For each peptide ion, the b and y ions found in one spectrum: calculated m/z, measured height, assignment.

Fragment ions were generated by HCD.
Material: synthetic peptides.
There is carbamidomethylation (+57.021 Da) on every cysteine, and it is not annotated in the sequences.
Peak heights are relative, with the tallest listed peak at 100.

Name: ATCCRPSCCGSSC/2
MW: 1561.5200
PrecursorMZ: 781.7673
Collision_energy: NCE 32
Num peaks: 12
179.048 100 y1
266.081 81 y2
353.113 10 y3
605.715 10 b10(2+)
649.254 43 b5
914.280 10 y8
1153.401 13 b9
1210.422 22 b10
1230.412 18 y10
1297.454 30 b11
1384.486 12 b12
1390.443 15 y11

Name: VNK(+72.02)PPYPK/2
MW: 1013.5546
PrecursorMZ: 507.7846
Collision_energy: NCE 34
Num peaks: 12
147.113 4 y1
214.119 10 b2
244.166 30 y2
301.171 2 y5(2+)
401.229 4 y6(2+)
407.229 5 y3
414.235 16 b3
504.282 12 y4
511.287 1 b4
601.334 100 y5
801.451 16 y6
915.493 14 y7

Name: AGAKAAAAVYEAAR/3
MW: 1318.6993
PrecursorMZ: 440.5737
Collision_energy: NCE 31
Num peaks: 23
129.066 9 b2
175.119 48 y1
200.103 12 b3
246.156 10 y2
305.153 11 y5(2+)
306.677 2 b8(2+)
317.193 59 y3
328.198 9 b4
354.687 100 y6(2+)
390.206 34 y7(2+)
399.235 10 b5
446.236 83 y4
470.272 22 b6
541.309 19 b7
609.299 100 y5
612.346 68 b8
624.838 4 y13(2+)
708.367 31 y6
711.415 28 b9
779.405 8 y7
850.442 10 y8
874.478 2 b10
921.479 10 y9

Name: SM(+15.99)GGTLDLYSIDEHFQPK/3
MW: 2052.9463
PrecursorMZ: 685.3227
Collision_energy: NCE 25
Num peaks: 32
235.075 39 b2
244.166 22 y2
292.096 6 b3
328.679 1 y5(2+)
349.118 3 b4
372.224 4 y3
393.201 2 y6(2+)
450.165 2 b5
450.714 3 y7(2+)
507.256 3 y8(2+)
519.293 4 y4
550.772 7 y9(2+)
563.249 1 b6
632.304 7 y10(2+)
656.352 3 y5
678.276 4 b7
688.846 7 y11(2+)
746.359 14 y12(2+)
785.394 4 y6
791.360 4 b8
802.901 10 y13(2+)
853.425 8 y14(2+)
881.936 11 y15(2+)
900.421 12 y7
905.901 2 b16(2+)
910.447 100 y16(2+)
954.424 1 b9
1013.505 5 y8
1100.537 15 y9
1263.600 8 y10
1376.684 2 y11
1491.711 2 y12

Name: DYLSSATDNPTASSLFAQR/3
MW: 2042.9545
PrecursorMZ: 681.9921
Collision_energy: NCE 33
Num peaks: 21
175.119 28 y1
279.098 100 b2
303.178 9 y2
374.215 21 y3
392.182 17 b3
479.214 8 b4
521.283 51 y4
539.288 11 y10(2+)
634.367 25 y5
637.283 4 b6
721.399 38 y6
738.330 1 b7
808.431 79 y7
853.357 1 b8
879.468 66 y8
967.400 4 b9
980.516 26 y9
1077.569 69 y10
1191.612 9 y11
1306.639 6 y12
1407.686 2 y13